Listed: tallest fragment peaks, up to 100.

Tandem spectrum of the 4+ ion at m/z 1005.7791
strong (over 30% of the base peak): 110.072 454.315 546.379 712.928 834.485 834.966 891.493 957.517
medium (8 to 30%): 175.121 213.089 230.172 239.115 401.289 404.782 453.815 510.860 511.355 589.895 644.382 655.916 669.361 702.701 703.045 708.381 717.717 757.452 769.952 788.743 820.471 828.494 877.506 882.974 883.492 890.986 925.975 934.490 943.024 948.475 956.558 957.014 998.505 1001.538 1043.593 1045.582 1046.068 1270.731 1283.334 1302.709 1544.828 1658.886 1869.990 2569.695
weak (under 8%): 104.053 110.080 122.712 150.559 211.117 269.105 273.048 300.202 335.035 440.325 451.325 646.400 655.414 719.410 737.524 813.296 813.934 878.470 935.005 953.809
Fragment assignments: 110.072 = immonium H; 891.493 = b11(2+); 834.485 = b10(2+); 546.379 = b5(2+); 454.315 = b3(2+); 957.517 = b12(2+) iso1; 712.928 = b8(2+); 401.289 = y3; 175.121 = y1; 510.860 = b4(2+); 1302.709 = y12; 1544.828 = y15; 957.014 = b12(2+); 644.382 = y5; 828.494 = y7; 769.952 = b9(2+); 1043.593 = y9; 589.895 = b6(2+); 1869.990 = y18; 956.558 = y8; 717.717 = b14(3+); 239.115 = HT internal; 213.089 = PD internal; 655.916 = b7(2+) iso1; 404.782 = b2(2+); 757.452 = y6; 1001.538 = p-17(4+); 882.974 = b11-17(2+); 655.414 = b7(2+); 646.400 = b7-18(2+); 737.524 = b1; 104.053 = immonium M
Possible identities: {"[+304.2071]-K[+304.2071]AVLASMDNENMHTPDIGGQGTTSQAIQDIIR": 0.99}
Modifications: a TMTpro tag on the N-terminus and a TMTpro tag on K1
Elemental formula: C157[13C]14H285N45[15N]4O57S2
Calculated mass: 4019.0701 Da
Precursor error: +4.3 ppm
Intensity explained: 65%
Bond coverage: 22 of 31
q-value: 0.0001
From protein: Isocitrate dehydrogenase [NAD] subunit gamma 1, mitochondrial (Idh3g, P70404)
Species: Mus musculus
Neutral mass: 4019.087 Da
Order not shown by the fragments: H13-T14, P15-I17, G18-Q20, G21-T23, Q28-D29

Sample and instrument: Biological source: Mus musculus. Sample conditions: material: medial prefrontal cortex. Protease for the digest: trypsin. Spectrometer: Orbitrap Fusion Lumos.